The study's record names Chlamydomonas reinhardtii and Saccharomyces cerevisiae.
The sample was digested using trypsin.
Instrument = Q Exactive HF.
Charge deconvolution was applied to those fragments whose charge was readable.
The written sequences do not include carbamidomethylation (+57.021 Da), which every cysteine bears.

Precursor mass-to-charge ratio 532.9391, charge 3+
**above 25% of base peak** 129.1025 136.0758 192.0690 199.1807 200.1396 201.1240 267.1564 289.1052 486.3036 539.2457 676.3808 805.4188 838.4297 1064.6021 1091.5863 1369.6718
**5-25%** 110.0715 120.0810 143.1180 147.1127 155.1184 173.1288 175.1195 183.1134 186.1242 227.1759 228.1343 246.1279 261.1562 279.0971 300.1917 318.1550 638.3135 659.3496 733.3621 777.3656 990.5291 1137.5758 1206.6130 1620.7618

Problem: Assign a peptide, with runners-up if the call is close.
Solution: NIYDTGKEW[+3.9949]PITR - 90%

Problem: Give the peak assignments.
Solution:
y1	175.12
y4	486.30
y5	676.38
y6	805.42
y8	990.53
y9	1091.59
y10	1206.61
y11	1369.67
b2	228.13
y3-H2O++	186.12
y5-NH3	659.35
y12-NH3++	733.36
a2	200.14
imm. Y	136.08

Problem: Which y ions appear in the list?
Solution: y1, y4, y5, y6, y8, y9, y10 and y11.